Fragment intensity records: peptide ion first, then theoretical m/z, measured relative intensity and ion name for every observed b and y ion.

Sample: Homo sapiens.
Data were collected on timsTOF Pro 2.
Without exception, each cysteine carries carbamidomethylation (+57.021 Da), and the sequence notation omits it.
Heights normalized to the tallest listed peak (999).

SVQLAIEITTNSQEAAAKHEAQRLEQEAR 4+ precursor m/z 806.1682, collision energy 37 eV
315.166[999] = b3
428.250[357] = b4
499.287[523] = b5
612.372[155] = b6
741.414[268] = b7
747.892[315] = y12++
783.411[410] = y13++
854.448[351] = y15++
854.498[375] = b8
918.969[422] = y16++
982.998[285] = y17++
1026.515[482] = y18++
1083.536[476] = y19++
1134.060[535] = y20++
1184.584[297] = y21++
1241.126[297] = y22++

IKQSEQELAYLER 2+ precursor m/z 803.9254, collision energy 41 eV
370.245[795] = b3
417.246[634] = y3
580.309[451] = y4
651.346[483] = y5
714.378[999] = b6
843.421[473] = b7
1021.531[322] = y8
1027.542[741] = b9
1190.605[537] = b10
1237.606[322] = y10
1365.664[634] = y11

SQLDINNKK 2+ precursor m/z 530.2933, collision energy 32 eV
216.098[361] = b2
329.182[281] = b3
444.209[336] = b4
503.294[596] = y4
616.378[621] = y5
731.405[999] = y6
785.379[197] = b7
844.489[676] = y7

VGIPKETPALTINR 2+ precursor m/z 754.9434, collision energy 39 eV
367.234[675] = b4
503.294[621] = y4
687.415[477] = y6
725.419[783] = b7
784.468[999] = y7
885.515[333] = y8
1014.558[630] = y9
1142.653[108] = y10
1239.706[477] = y11

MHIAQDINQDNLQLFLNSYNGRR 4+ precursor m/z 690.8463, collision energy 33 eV
269.107[360] = b2
382.191[433] = b3
433.715[624] = y7++
453.228[441] = b4
563.791[654] = y9++
581.286[397] = b5
620.333[786] = y10++
684.363[999] = y11++
696.313[896] = b6
697.330[830] = b12++
740.905[668] = y12++
797.926[661] = y13++
809.397[595] = b7
855.440[492] = y14++
919.469[419] = y15++
923.440[419] = b8
976.490[455] = y16++
1051.499[485] = b9
1280.569[169] = b11

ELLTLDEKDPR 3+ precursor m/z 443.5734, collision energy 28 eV
272.172[915] = y2
436.727[904] = y7++
487.251[999] = y8++
515.294[841] = y4
543.793[957] = y9++
644.336[326] = y5
685.377[694] = b6
759.363[662] = y6
872.447[484] = y7
973.495[673] = y8